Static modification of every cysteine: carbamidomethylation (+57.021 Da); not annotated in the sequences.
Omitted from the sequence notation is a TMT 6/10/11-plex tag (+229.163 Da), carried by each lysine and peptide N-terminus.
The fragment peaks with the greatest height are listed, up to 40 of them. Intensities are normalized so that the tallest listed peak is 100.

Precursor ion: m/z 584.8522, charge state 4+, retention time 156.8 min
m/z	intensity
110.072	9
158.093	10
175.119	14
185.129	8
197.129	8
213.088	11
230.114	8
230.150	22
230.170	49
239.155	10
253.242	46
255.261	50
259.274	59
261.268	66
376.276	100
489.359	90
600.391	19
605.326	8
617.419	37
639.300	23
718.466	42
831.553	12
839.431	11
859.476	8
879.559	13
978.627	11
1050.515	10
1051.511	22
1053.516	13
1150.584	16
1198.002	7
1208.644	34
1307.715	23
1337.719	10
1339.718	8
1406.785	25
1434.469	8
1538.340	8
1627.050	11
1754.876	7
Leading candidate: YMDKPDVVVLTQLK (0.99)
Mods: only the fixed ones
Error: +0.1 ppm
Bond coverage: 9 of 13
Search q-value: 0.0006
Source protein: Endonuclease/exonuclease/phosphatase domain-containing protein (MGAL_10B017030, A0A8B6C964)
Residues: 797-810
Observed mass: 2335.380 Da
Order taken from the database: Y1-D3, K4-D6
Annotated peaks: 376.276 y1, 489.359 y2, 230.170 cleaved tag, 718.466 y4, 617.419 y3, 1208.644 b6, 1406.785 b8, 1307.715 b7, 639.300 b3, 600.391 y3-NH3, 831.553 y5, 213.088 int PD, 230.114 int TQ

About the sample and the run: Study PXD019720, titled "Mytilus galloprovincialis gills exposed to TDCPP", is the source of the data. Taxonomy: Mytilus galloprovincialis. Conditions of this sample: run type: fraction series; material: gills; mixed conditions: control, solvent control (acetone) and TDCPP 10 µg/L at 7 and 28 days; extract: high pH reversed-phase peptide fraction; fraction: fraction 7. Digestion of the proteins employed trypsin. MS used: LTQ Orbitrap Elite.